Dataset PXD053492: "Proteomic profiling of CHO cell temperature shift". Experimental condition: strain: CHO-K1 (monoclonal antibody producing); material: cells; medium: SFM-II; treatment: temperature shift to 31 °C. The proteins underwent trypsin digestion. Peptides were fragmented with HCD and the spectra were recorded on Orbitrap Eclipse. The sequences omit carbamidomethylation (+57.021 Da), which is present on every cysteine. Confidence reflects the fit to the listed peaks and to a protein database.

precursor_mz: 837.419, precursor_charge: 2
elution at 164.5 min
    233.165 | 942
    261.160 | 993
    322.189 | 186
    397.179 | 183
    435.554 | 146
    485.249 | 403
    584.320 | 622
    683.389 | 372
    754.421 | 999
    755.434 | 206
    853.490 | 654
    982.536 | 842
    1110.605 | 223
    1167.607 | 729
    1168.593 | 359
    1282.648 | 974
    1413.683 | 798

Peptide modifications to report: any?
No, nothing to report.

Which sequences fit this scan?
LFMDGQEVAVVYFR (prob. 0.99)

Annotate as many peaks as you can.
233.165 = a2; 261.160 = b2; 322.189 = y2; 485.249 = y3; 584.320 = y4; 683.389 = y5; 754.421 = y6; 853.490 = y7; 982.536 = y8; 1110.605 = y9; 1167.607 = y10; 1282.648 = y11; 1413.683 = y12

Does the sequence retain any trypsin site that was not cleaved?
No.

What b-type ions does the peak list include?
b2.